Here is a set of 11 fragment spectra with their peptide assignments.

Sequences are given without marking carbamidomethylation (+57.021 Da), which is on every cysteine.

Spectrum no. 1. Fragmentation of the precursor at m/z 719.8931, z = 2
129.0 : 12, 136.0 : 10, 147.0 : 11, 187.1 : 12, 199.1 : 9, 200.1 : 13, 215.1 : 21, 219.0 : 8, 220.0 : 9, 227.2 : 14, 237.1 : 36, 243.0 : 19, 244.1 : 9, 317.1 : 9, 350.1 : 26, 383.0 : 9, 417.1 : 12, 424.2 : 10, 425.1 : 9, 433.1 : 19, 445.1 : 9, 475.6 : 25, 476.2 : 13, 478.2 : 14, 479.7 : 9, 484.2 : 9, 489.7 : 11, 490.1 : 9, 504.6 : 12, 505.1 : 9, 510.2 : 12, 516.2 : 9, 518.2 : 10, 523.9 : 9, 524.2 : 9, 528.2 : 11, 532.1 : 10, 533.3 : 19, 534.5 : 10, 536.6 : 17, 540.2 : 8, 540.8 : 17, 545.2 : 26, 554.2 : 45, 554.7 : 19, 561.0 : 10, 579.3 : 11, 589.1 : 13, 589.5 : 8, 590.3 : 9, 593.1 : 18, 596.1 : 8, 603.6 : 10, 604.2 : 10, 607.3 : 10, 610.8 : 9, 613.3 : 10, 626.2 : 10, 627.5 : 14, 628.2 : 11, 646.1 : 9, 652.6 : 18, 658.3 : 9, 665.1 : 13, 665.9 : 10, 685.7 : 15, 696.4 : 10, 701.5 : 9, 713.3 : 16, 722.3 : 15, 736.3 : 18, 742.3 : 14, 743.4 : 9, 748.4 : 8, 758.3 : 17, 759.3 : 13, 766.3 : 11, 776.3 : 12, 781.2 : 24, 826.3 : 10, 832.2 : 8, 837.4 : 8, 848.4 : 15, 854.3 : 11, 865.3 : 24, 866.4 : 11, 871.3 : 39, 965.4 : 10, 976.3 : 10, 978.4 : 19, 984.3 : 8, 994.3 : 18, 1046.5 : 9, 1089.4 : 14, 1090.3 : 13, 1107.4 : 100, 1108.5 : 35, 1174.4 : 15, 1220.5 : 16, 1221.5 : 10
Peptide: VHLKEEELEIIS
Estimated confidence: 99%
Other candidates: none found
Peak labels: 219.0 = y2 or b2-H2O; 237.1 = b2; 350.1 = b3; 478.2 = b4; 554.2 = b9(2+); 579.3 = a5; 607.3 = b5; 736.3 = b6; 865.3 = b7; 866.4 = b7 13C; 978.4 = b8; 1089.4 = y9 or b9-H2O; 1107.4 = b9; 1108.5 = b9 13C; 1220.5 = b10; 1221.5 = b10 13C

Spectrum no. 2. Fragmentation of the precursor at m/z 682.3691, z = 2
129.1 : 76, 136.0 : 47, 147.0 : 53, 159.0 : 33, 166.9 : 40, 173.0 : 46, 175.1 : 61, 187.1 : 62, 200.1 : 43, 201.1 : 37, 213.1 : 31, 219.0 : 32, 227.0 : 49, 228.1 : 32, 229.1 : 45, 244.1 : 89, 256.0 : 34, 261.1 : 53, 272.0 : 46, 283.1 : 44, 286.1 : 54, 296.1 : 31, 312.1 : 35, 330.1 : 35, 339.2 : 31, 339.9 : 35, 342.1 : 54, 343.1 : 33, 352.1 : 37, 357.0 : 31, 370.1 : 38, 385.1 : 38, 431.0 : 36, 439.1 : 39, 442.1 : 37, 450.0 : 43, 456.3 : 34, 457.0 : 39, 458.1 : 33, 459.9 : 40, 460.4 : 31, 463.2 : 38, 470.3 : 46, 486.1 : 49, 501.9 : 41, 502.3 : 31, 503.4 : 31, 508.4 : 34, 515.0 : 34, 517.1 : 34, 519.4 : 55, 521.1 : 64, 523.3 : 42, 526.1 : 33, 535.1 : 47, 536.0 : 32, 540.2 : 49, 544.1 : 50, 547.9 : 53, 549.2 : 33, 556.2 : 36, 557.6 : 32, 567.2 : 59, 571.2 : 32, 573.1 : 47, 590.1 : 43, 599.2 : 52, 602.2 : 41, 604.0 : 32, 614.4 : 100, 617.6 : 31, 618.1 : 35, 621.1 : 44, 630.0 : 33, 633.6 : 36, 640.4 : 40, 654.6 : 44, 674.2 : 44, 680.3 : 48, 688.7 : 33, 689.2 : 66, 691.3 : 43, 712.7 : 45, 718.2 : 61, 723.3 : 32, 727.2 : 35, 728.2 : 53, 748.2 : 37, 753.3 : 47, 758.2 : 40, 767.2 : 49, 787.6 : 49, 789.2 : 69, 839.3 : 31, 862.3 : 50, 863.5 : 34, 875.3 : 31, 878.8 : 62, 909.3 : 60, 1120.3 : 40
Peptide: IDILGVAM[Oxidation]QYPK
Estimated confidence: 90%
Other candidates: none found
Peak labels: 136.0 = Imm-Y; 147.0 = y1; 229.1 = b2; 244.1 = y2; 342.1 = b3; 535.1 = y4; 753.3 = y6; 909.3 = y8

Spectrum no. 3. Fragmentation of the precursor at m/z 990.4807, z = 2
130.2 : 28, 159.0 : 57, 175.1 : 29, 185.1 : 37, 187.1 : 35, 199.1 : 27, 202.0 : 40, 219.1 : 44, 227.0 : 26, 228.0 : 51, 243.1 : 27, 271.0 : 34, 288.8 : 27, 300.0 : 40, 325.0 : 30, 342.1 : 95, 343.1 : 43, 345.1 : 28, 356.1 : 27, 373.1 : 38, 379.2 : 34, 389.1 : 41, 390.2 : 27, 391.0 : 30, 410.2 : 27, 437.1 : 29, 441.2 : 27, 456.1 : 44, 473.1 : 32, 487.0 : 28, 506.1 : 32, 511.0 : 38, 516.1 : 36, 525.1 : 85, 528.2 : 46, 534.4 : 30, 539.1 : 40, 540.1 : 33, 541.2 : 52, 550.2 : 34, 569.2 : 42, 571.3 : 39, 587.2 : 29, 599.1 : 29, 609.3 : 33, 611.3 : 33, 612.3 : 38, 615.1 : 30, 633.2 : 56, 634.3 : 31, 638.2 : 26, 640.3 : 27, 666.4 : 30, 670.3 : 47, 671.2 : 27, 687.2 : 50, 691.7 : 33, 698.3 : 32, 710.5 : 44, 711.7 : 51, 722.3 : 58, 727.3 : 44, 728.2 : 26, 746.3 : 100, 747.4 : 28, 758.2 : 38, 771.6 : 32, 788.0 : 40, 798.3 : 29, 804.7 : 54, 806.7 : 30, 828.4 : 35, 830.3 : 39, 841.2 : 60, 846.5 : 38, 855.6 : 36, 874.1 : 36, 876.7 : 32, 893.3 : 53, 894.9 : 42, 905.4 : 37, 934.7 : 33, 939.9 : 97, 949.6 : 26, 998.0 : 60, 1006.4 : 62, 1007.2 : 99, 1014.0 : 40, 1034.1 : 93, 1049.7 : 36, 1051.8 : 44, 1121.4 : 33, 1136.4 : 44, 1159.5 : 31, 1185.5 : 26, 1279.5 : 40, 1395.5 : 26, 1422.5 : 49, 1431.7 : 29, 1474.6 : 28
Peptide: NSSALLDSADLFIGGEGADK
Estimated confidence: 99%
Other candidates: none found
Peak labels: 202.0 = b2; 271.0 = b3-H2O; 288.8 = b3; 342.1 = b4-H2O; 473.1 = b5; 633.2 = y7; 634.3 = y7 13C; 640.3 = y13(2+); 746.3 = y8; 747.4 = y8 13C; 846.5 = y17(2+); 893.3 = y9; 1006.4 = y10; 1121.4 = y11; 1279.5 = y13

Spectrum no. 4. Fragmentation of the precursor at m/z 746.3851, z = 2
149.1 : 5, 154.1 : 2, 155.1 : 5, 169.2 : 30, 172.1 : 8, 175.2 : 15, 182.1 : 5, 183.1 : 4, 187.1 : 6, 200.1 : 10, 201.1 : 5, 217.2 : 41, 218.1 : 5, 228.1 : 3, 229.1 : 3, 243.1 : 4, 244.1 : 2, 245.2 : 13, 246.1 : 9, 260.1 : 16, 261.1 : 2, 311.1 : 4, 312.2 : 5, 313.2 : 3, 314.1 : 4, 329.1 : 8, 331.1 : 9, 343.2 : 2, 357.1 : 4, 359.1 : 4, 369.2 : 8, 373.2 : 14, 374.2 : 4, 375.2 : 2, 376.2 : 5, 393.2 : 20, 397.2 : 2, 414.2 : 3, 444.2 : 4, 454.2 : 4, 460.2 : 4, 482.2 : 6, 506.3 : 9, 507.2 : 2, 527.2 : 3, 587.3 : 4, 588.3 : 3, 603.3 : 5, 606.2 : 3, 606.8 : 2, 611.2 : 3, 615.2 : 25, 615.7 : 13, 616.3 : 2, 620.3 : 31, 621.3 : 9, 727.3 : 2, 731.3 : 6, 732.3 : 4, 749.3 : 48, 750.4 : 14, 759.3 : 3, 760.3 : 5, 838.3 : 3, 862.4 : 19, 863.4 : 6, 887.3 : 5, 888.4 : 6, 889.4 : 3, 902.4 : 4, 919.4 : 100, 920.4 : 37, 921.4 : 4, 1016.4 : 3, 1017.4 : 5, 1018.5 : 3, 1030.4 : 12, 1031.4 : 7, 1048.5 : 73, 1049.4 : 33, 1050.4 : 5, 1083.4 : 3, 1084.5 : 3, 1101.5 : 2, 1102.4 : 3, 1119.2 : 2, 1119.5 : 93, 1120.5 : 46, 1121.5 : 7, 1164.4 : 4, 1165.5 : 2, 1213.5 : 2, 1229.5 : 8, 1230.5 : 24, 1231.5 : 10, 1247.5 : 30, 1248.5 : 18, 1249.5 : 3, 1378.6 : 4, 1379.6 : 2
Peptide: IMQAEGLENIFAR
Estimated confidence: 99%
Other candidates: none found
Peak labels: 175.2 = y1; 217.2 = a2; 245.2 = b2; 246.1 = y2; 373.2 = b3; 374.2 = b3 13C; 376.2 = y3-NH3; 393.2 = y3; 444.2 = b4; 460.2 = y8(2+); 506.3 = y4; 507.2 = y4 13C; 603.3 = y5-NH3; 615.2 = y11-H2O(2+); 620.3 = y5; 621.3 = y5 13C; 731.3 = y6-H2O; 749.3 = y6; 750.4 = y6 13C; 862.4 = y7; 863.4 = y7 13C; 902.4 = y8-NH3; 919.4 = y8; 920.4 = y8 13C; 1030.4 = y9-H2O; 1048.5 = y9; 1049.4 = y9 13C; 1101.5 = y10-H2O; 1119.5 = y10; 1120.5 = y10 13C; 1230.5 = y11-NH3; 1231.5 = y11-NH3 13C; 1247.5 = y11; 1248.5 = y11 13C; 1378.6 = y12; 1379.6 = y12 13C

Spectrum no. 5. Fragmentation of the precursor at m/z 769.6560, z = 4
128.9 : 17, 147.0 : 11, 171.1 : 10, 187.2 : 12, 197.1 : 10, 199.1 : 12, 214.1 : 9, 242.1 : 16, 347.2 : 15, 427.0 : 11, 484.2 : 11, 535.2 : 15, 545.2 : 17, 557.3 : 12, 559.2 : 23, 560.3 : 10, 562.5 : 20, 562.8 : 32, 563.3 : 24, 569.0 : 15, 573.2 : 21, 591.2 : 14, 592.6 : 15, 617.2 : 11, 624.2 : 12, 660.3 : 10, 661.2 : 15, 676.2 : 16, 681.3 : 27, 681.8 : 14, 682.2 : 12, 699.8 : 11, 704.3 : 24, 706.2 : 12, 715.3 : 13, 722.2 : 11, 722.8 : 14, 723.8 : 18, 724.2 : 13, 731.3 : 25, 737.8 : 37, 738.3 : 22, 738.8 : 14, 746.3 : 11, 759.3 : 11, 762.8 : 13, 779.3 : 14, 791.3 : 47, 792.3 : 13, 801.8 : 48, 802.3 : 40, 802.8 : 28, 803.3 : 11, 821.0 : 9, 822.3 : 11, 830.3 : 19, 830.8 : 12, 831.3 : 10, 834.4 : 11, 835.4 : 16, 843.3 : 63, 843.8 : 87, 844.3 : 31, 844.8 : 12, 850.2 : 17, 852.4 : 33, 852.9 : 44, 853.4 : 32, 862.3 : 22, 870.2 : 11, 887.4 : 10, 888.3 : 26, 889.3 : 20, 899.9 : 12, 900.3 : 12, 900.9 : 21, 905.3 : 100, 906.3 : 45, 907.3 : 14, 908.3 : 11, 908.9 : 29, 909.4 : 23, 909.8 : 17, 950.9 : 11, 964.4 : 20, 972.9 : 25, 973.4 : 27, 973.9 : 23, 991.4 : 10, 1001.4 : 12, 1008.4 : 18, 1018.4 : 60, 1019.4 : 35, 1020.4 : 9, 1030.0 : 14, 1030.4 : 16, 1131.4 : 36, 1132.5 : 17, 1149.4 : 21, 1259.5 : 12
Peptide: KIEISSHNVHTDLQTLQLINSNQDSLK
Estimated confidence: 99%
Other candidates: none found
Peak labels: 147.0 = y1; 214.1 = a2; 242.1 = b2; 347.2 = y3; 484.2 = b4; 573.2 = y5-NH3 or b10(2+); 704.3 = y6; 738.3 = b13(2+); 791.3 = y7; 792.3 = y7 13C; 802.3 = b14(2+); 843.3 = b15-H2O(2+); 852.9 = b15(2+); 888.3 = y8-NH3; 905.3 = y8; 906.3 = y8 13C; 908.9 = b16(2+); 909.4 = b8; 973.4 = b17(2+); 991.4 = b9-NH3; 1001.4 = y9-NH3; 1008.4 = b9; 1018.4 = y9; 1019.4 = y9 13C; 1131.4 = y10; 1132.5 = y10 13C; 1259.5 = y11

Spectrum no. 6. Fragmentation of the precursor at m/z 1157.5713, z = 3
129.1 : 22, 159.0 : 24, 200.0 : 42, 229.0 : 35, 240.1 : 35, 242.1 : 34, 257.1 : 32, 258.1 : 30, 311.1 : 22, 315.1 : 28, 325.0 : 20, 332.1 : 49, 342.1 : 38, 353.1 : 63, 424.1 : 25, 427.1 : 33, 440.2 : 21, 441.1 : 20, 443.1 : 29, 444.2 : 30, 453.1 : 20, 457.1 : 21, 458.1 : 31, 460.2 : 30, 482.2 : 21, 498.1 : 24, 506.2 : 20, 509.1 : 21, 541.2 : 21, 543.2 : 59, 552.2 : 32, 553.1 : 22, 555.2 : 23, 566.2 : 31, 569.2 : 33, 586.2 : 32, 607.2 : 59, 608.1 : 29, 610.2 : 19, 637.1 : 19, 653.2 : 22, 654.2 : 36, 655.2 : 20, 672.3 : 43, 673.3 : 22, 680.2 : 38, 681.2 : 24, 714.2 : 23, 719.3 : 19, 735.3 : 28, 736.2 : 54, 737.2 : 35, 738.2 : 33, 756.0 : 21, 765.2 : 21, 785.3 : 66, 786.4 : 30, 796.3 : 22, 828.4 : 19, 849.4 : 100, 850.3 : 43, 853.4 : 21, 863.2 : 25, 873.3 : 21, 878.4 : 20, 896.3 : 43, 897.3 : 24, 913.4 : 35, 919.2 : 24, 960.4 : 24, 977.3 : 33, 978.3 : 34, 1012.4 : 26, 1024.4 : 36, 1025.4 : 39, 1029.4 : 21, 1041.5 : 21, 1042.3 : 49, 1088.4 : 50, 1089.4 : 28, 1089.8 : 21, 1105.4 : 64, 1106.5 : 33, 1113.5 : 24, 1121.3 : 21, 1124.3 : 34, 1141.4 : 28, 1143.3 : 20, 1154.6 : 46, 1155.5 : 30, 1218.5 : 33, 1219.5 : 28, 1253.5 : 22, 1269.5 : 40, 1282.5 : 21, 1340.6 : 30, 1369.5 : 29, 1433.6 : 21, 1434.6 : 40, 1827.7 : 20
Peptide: WKEEAQQQLQAQINNLDSQLQQLEM[Oxidation]QGQK
Estimated confidence: 99%
Other candidates: none found
Peak labels: 129.1 = y1-H2O or y2-H2O(2+); 159.0 = Imm-W; 257.1 = y2-H2O; 315.1 = b2; 332.1 = y3; 427.1 = b3-NH3; 443.1 = y4-NH3; 444.2 = b3; 460.2 = y4; 555.2 = b4-H2O; 607.2 = y5; 608.1 = y5 13C; 719.3 = y6-NH3; 735.3 = b12(2+); 736.2 = y6; 849.4 = y7; 850.3 = y7 13C; 960.4 = y8-NH3; 977.3 = y8; 1105.4 = y9; 1106.5 = y9 13C; 1113.5 = a9; 1141.4 = b9; 1218.5 = y10; 1219.5 = y10 13C; 1269.5 = b10; 1340.6 = b11; 1433.6 = y12

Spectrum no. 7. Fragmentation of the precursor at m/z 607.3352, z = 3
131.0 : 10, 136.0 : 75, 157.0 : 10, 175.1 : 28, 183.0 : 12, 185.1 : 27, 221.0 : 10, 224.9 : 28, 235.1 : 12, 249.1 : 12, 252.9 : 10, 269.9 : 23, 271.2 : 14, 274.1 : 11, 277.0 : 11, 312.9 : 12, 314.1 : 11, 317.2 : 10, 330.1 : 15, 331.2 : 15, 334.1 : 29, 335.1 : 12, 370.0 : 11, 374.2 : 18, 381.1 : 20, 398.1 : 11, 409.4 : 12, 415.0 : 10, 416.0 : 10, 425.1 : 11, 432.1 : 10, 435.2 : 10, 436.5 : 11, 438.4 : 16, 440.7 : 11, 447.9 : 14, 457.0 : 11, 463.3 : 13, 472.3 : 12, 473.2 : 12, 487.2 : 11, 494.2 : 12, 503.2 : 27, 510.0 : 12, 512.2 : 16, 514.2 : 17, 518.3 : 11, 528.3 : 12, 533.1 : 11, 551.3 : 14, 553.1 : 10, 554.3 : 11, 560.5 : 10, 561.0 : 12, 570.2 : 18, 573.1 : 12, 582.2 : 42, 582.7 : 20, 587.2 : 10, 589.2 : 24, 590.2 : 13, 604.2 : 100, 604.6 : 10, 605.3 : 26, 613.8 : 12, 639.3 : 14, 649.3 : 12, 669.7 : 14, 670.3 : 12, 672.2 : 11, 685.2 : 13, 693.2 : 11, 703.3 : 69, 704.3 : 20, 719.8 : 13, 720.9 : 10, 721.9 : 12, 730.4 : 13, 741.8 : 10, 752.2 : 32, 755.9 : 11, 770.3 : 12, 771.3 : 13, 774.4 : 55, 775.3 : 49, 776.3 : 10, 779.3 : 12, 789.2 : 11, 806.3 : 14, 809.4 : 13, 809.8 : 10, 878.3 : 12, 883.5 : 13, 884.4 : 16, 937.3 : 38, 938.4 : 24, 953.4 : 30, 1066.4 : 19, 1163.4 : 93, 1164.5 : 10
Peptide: ALQQESLLYAVTNTIR
Estimated confidence: 99%
Other candidates: none found
Peak labels: 136.0 = Imm-Y; 175.1 = y1; 185.1 = b2; 503.2 = y4; 553.1 = b5-NH3; 570.2 = b5; 582.2 = y10(2+); 604.2 = y5; 685.2 = y6-H2O; 703.3 = y6; 704.3 = y6 13C; 752.2 = b7-H2O; 770.3 = b7; 774.4 = y7; 937.3 = y8; 938.4 = y8 13C; 1163.4 = y10; 1164.5 = y10 13C

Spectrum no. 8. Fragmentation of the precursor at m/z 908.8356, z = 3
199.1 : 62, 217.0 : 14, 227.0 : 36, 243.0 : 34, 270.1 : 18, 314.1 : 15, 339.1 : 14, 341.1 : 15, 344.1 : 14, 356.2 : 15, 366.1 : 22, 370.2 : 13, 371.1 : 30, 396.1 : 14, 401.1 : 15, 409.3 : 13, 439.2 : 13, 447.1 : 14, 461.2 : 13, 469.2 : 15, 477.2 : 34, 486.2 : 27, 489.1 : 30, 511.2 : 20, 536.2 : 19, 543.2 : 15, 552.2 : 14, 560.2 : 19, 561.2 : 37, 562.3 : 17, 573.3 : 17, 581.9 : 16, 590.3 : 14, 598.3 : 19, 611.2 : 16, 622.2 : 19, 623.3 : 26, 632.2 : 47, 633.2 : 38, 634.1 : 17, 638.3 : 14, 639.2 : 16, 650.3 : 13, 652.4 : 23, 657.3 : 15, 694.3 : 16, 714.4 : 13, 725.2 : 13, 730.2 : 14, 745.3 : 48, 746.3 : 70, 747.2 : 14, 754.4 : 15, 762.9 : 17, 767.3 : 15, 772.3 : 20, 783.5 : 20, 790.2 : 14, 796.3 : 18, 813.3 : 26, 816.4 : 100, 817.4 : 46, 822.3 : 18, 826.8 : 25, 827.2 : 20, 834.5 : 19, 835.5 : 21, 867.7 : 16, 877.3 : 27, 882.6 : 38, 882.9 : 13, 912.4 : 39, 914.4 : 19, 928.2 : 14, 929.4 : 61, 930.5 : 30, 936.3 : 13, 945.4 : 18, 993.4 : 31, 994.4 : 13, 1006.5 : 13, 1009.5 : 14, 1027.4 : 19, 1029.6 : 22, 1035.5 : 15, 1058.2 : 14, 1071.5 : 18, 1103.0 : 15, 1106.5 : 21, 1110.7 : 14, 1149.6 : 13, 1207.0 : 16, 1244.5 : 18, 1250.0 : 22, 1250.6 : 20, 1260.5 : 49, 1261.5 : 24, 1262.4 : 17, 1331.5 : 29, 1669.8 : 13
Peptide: LISSLAANLATPIKAPAVGNGAASSNTSK
Estimated confidence: 99%
Other candidates: none found
Peak labels: 199.1 = a2; 217.0 = y2-NH3; 227.0 = b2; 314.1 = b3; 401.1 = b4; 536.2 = y5; 623.3 = y6; 638.3 = b7-H2O; 694.3 = y7; 730.2 = y16(2+); 822.3 = y9; 835.5 = y18(2+); 912.4 = y20-H2O(2+); 936.3 = y10; 993.4 = y11; 994.4 = y11 13C; 1035.5 = y22(2+); 1106.5 = y24(2+); 1260.5 = y14; 1261.5 = y14 13C; 1331.5 = y15; 1669.8 = y18

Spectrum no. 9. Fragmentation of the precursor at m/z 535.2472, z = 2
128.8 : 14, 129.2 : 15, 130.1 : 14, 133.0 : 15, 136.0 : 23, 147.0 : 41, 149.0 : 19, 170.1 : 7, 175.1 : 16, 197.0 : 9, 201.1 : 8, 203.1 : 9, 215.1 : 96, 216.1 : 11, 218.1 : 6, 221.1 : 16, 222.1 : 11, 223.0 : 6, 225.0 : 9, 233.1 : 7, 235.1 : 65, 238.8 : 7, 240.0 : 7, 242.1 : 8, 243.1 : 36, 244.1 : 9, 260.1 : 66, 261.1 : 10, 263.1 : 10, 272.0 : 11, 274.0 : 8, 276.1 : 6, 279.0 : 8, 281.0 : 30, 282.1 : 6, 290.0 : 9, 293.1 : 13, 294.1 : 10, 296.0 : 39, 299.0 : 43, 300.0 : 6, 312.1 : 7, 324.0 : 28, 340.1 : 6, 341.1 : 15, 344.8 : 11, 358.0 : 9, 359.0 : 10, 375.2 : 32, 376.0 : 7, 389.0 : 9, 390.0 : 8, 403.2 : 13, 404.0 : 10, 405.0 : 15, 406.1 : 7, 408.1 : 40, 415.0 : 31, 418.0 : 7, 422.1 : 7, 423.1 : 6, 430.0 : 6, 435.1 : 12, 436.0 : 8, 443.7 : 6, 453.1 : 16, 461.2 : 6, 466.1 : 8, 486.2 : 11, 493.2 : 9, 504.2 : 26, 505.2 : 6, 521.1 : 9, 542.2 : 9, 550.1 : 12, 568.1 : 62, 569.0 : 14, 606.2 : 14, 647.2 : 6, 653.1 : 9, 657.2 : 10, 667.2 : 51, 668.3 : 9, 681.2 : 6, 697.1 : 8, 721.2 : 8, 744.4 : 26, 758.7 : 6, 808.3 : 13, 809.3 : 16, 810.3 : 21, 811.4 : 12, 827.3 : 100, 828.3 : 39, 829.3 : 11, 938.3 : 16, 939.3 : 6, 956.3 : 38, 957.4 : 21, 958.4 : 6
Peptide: LECYEDLK
Estimated confidence: 99%
Other candidates: none found
Peak labels: 136.0 = Imm-Y; 147.0 = y1; 215.1 = a2; 225.0 = b2-H2O; 243.1 = b2; 260.1 = y2; 375.2 = y3; 376.0 = y3 13C; 403.2 = b3; 486.2 = y4-H2O; 504.2 = y4; 505.2 = y4 13C; 667.2 = y5; 668.3 = y5 13C; 809.3 = y6-H2O; 810.3 = b6 or y6-NH3; 827.3 = y6; 828.3 = y6 13C; 938.3 = y7-H2O; 956.3 = y7; 957.4 = y7 13C

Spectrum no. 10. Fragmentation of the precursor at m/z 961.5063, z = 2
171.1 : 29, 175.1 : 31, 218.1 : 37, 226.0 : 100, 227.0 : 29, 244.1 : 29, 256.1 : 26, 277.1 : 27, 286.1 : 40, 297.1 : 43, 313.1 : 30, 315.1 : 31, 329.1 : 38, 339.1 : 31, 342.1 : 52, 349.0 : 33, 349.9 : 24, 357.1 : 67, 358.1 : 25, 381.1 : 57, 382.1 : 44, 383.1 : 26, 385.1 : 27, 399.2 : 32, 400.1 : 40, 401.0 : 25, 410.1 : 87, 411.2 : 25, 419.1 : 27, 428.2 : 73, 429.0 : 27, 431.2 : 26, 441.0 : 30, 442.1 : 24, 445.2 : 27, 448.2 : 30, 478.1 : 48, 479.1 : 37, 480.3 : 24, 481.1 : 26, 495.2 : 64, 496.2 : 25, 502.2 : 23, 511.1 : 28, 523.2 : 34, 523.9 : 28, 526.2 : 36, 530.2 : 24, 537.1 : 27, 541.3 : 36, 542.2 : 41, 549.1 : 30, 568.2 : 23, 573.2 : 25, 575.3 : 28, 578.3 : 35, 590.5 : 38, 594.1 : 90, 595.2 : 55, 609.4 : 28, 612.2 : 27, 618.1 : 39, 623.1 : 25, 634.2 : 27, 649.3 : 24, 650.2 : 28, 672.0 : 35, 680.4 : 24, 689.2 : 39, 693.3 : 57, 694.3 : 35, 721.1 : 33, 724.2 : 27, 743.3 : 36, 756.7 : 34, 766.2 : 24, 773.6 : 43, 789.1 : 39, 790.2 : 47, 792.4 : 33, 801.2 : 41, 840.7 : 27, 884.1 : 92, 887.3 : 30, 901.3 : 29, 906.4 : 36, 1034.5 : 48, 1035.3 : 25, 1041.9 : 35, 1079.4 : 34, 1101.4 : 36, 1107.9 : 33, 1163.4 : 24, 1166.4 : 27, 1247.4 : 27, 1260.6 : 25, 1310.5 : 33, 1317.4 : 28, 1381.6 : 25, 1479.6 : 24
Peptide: ATALALAM[Oxidation]EGANVVVNYAK
Estimated confidence: 99%
Other candidates: none found
Peak labels: 218.1 = y2; 226.0 = b3-H2O; 244.1 = b3; 339.1 = b4-H2O; 357.1 = b4; 381.1 = y3; 410.1 = b5-H2O; 411.2 = b5-H2O 13C; 428.2 = b5; 429.0 = b5 13C; 495.2 = y4; 496.2 = y4 13C; 541.3 = b6; 594.1 = y5; 612.2 = b7; 693.3 = y6; 792.4 = y7; 906.4 = y8; 1034.5 = y10; 1035.3 = y10 13C; 1163.4 = y11; 1310.5 = y12; 1381.6 = y13

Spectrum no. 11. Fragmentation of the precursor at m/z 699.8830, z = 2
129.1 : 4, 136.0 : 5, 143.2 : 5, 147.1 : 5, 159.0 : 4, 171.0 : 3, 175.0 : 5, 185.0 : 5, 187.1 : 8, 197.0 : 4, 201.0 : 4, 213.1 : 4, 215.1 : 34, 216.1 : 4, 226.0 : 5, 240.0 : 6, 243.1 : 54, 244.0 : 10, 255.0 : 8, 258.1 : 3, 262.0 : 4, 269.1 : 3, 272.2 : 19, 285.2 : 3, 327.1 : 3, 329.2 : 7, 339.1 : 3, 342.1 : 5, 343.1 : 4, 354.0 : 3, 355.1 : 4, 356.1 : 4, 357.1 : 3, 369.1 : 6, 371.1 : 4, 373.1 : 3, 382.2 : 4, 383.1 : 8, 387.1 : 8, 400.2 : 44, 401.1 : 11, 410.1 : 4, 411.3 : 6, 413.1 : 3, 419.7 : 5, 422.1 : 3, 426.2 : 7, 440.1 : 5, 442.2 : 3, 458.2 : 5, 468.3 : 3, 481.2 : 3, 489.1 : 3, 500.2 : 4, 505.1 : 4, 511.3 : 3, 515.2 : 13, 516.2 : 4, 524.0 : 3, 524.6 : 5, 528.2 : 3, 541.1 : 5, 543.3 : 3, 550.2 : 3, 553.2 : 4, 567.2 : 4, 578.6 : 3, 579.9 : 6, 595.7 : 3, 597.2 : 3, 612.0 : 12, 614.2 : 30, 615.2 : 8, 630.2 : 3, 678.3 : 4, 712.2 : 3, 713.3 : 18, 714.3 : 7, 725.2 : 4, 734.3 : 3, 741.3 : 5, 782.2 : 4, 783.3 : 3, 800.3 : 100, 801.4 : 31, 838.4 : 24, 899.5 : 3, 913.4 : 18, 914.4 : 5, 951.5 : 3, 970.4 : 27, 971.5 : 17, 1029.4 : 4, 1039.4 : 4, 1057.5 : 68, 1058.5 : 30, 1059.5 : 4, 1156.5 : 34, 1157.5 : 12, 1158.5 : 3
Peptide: LEVSGISVVDQPR
Estimated confidence: 99%
Other candidates: none found
Peak labels: 175.0 = y1; 215.1 = a2; 243.1 = b2; 255.0 = y2-NH3; 272.2 = y2; 342.1 = b3; 383.1 = y3-NH3; 400.2 = y3; 458.2 = a5; 515.2 = y4; 516.2 = y4 13C; 597.2 = y5-NH3; 614.2 = y5; 615.2 = y5 13C; 713.3 = y6; 714.3 = y6 13C; 800.3 = y7; 801.4 = y7 13C; 913.4 = y8; 914.4 = y8 13C; 970.4 = y9; 971.5 = y9 13C; 1039.4 = y10-H2O; 1057.5 = y10; 1058.5 = y10 13C; 1156.5 = y11; 1157.5 = y11 13C

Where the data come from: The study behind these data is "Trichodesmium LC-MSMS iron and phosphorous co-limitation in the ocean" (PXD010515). Taxonomy: Trichodesmium erythraeum IMS101. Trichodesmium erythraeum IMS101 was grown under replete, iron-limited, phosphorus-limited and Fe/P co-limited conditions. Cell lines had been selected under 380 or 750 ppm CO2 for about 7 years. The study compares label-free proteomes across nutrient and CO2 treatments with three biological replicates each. Experimental condition: strain: IMS101. Protease: trypsin. The spectra were recorded on Orbitrap Fusion. Fragment masses are of low resolution, good to about 0.5 m/z.